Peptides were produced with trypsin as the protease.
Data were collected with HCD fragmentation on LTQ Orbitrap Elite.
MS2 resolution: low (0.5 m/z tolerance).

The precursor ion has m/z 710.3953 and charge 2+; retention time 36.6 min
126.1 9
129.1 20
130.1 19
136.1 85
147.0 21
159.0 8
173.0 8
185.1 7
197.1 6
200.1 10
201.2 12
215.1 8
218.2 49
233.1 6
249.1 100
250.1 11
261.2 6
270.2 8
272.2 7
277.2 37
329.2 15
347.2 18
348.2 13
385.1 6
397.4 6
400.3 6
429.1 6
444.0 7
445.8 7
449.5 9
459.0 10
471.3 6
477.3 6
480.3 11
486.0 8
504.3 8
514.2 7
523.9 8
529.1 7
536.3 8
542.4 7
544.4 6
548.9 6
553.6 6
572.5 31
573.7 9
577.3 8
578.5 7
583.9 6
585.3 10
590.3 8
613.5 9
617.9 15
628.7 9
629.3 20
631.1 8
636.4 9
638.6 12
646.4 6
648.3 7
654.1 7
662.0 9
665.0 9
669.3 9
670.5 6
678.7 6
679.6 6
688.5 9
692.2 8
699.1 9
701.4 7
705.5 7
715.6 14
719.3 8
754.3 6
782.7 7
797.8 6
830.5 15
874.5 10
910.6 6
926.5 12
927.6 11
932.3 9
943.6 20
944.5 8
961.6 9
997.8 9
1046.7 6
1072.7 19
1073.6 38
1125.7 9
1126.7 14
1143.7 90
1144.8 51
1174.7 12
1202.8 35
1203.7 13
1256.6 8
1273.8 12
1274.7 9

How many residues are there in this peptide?
12 amino acid residues.

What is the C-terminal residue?
Lysine [K].

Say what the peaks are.
147.0 -> y1, 218.2 -> y2, 347.2 -> y3, 830.5 -> y7, 943.6 -> y8, 1072.7 -> y9, 1143.7 -> y10, 572.5 -> y10++, 277.2 -> b2, 348.2 -> b3, 477.3 -> b4, 590.3 -> b5, 705.5 -> b6, 1073.6 -> b9, 1202.8 -> b10, 1273.8 -> b11, 129.1 -> y1-H2O, 200.1 -> y2-H2O, 201.2 -> y2-NH3, 329.2 -> y3-H2O, 542.4 -> y5-NH3, 926.5 -> y8-NH3, 1125.7 -> y10-H2O, 249.1 -> a2, 1174.7 -> a10, 1256.6 -> b11-NH3 or y11, 701.4 -> precursor-H2O++, 944.5 -> y8 isotope, 1144.8 -> y10 isotope, 1203.7 -> b10 isotope, 1274.7 -> b11 isotope

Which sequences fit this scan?
#1 YIAEIDRVIEAK 99%

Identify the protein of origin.
Ribosome-recycling factor (frr, B8I6D5, Ruminiclostridium cellulolyticum), residues 167 to 178.

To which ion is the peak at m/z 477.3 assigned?
That peak, m/z 477.3, is b4: the first 4 residues (YIAE), charge 1+.